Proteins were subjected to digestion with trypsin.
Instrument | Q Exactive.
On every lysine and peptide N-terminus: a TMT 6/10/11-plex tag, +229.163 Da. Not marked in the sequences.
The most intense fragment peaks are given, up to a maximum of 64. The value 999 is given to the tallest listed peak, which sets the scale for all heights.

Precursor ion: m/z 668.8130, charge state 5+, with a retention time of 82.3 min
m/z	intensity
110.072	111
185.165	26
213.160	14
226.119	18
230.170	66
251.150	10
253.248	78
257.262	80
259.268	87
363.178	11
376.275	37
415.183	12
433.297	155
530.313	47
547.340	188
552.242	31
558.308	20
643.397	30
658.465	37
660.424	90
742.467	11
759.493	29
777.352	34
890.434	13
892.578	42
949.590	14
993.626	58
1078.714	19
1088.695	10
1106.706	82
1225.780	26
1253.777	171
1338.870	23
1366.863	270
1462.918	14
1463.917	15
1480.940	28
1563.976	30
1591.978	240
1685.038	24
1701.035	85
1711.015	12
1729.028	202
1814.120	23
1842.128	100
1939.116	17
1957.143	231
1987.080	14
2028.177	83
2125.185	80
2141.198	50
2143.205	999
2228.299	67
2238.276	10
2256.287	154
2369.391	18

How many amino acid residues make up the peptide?
The peptide has 24 residues.

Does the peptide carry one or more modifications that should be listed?
No.

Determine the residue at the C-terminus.
That is lysine (K).

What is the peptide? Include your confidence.
AKPHTIFLPQHIDADLILVVLNGK
Confidence: 99%

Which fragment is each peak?
110.072 H immonium | 185.165 int LV-CO | 213.160 int LV | 226.119 int PQ | 230.170 tag ion | 251.150 int HI | 363.178 int PQH | 376.275 y1 | 415.183 int IDAD | 433.297 y2 | 530.313 y3-NH3 | 547.340 y3 | 643.397 y4-NH3 | 658.465 b2 | 660.424 y4 | 742.467 y5-NH3 | 759.493 y5 | 892.578 b4 | 993.626 b5 | 1078.714 a6 | 1088.695 b6-H2O | 1106.706 b6 | 1225.780 a7 | 1253.777 b7 | 1338.870 a8 | 1366.863 b8 | 1463.917 b9 | 1563.976 a10 | 1591.978 b10 | 1701.035 a11 | 1711.015 b11-H2O | 1729.028 b11 | 1814.120 a12 | 1842.128 b12 | 1939.116 b13-H2O | 1957.143 b13 | 2028.177 b14 | 2125.185 b15-H2O | 2143.205 b15 | 2228.299 a16 | 2238.276 b16-H2O | 2256.287 b16 | 2369.391 b17

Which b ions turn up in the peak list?
b2, b4, b5, b6, b7, b8, b9, b10, b11, b12, b13, b14, b15, b16 and b17.